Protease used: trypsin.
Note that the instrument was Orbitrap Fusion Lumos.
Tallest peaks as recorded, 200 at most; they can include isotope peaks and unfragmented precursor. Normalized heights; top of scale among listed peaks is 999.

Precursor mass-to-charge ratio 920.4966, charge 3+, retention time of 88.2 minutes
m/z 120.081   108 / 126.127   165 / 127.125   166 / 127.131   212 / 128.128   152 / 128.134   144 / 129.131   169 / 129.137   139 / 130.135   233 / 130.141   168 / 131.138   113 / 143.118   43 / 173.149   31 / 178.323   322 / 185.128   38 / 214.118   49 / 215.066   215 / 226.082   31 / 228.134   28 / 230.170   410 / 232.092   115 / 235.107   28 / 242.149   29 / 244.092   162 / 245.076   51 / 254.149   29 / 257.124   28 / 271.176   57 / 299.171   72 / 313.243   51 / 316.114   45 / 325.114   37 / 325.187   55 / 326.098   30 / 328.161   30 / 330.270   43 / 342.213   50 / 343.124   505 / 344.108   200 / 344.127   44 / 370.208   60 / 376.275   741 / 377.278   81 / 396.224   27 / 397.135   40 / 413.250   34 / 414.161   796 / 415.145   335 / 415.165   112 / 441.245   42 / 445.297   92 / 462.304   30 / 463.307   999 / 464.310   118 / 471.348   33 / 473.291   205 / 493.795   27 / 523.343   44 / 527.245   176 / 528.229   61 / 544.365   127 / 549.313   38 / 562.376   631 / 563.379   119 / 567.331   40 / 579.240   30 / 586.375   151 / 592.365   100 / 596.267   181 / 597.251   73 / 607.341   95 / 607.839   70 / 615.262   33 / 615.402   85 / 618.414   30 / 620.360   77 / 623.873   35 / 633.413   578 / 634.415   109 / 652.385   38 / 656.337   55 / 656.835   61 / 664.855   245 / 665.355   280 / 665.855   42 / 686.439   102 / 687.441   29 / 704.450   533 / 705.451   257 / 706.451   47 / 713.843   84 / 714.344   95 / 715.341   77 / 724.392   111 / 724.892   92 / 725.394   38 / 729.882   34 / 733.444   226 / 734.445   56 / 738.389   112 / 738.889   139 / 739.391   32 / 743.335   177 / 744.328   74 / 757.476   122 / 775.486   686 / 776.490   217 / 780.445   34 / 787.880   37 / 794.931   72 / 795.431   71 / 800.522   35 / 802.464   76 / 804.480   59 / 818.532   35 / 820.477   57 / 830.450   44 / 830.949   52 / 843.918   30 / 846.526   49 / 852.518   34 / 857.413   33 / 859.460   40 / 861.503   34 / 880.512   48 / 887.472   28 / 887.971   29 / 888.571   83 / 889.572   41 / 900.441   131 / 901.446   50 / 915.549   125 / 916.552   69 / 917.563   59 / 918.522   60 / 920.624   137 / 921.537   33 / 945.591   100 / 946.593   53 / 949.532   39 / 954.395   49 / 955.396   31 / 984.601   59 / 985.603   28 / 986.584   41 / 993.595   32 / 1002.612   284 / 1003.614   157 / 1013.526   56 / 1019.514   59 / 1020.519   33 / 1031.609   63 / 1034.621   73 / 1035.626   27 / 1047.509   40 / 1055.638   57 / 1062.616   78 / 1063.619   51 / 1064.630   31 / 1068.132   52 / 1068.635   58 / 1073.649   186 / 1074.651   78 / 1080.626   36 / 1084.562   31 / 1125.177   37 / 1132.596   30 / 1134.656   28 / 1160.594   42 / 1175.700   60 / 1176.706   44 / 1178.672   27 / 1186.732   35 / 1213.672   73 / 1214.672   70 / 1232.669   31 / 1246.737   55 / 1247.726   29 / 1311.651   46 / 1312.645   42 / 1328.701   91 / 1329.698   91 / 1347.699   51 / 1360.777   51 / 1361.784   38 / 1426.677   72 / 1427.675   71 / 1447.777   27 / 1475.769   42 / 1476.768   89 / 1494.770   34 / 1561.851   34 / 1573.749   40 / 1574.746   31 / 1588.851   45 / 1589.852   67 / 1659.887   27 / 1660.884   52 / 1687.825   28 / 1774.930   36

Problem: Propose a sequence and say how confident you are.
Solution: (ac)-GDQALS(ph)FLK(tmt)DFLAGGIAAAVSK(tmt) (99%)

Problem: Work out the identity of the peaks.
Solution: {"376.275": "y1", "463.307": "y2", "562.376": "y3", "633.413": "y4", "704.450": "y5", "775.486": "y6", "888.571": "y7", "945.591": "y8", "1002.612": "y9", "1073.649": "y10", "1186.732": "y11", "215.066": "b2", "343.124": "b3", "414.161": "b4", "527.245": "b5", "954.395": "b8", "1311.651": "b9", "1426.677": "b10", "713.843": "b10 2+", "1573.749": "b11", "843.918": "b12 2+", "445.297": "y2-H2O", "544.365": "y3-H2O", "615.402": "y4-H2O", "686.439": "y5-H2O", "757.476": "y6-H2O", "984.601": "y9-H2O", "1055.638": "y10-H2O", "1068.132": "y17-H3PO4 2+", "325.114": "b3-H2O", "326.098": "b3-NH3", "397.135": "b4-NH3", "596.267": "b6-H3PO4", "743.335": "b7-H3PO4", "1213.672": "b9-H3PO4", "607.341": "b9-H3PO4 2+", "1328.701": "b10-H3PO4", "664.855": "b10-H3PO4 2+", "1475.769": "b11-H3PO4", "738.389": "b11-H3PO4 2+", "1588.851": "b12-H3PO4", "794.931": "b12-H3PO4 2+", "1659.887": "b13-H3PO4", "830.450": "b13-H3PO4 2+", "887.472": "b15-H3PO4 2+", "1019.514": "b17-H2O 2+", "185.128": "int AL", "214.118": "int AAA", "228.134": "int GGI", "242.149": "int LAG", "244.092": "int DQ", "299.171": "int LAGG", "471.348": "int LK(tmt)", "473.291": "int K(tmt)D", "586.375": "int LK(tmt)D", "618.414": "int FLK(tmt)", "620.360": "int K(tmt)DF", "733.444": "int FLK(tmt)D", "120.081": "immonium F", "230.170": "whole tag", "126.127": "reporter", "127.125": "reporter", "127.131": "reporter", "128.128": "reporter", "128.134": "reporter", "129.131": "reporter", "129.137": "reporter", "130.135": "reporter", "130.141": "reporter", "131.138": "reporter", "344.127": "b3 13C", "377.278": "y1 13C", "415.165": "b4 13C", "464.310": "y2 13C", "563.379": "y3 13C", "607.839": "b9-H3PO4 2+ 13C", "634.415": "y4 13C", "665.355": "b10-H3PO4 2+ 13C", "665.855": "b10-H3PO4 2+ 13C2", "687.441": "y5-H2O 13C", "705.451": "y5 13C", "706.451": "y5 13C2", "714.344": "b10 2+ 13C", "734.445": "int FLK(tmt)D 13C", "738.889": "b11-H3PO4 2+ 13C", "739.391": "b11-H3PO4 2+ 13C2", "776.490": "y6 13C", "795.431": "b12-H3PO4 2+ 13C", "830.949": "b13-H3PO4 2+ 13C", "887.971": "b15-H3PO4 2+ 13C", "889.572": "y7 13C", "946.593": "y8 13C", "955.396": "b8 13C", "985.603": "y9-H2O 13C", "1003.614": "y9 13C", "1068.635": "y17-H3PO4 2+ 13C", "1074.651": "y10 13C", "1214.672": "b9-H3PO4 13C", "1312.645": "b9 13C", "1329.698": "b10-H3PO4 13C", "1427.675": "b10 13C", "1574.746": "b11 13C", "1589.852": "b12-H3PO4 13C", "1660.884": "b13-H3PO4 13C"}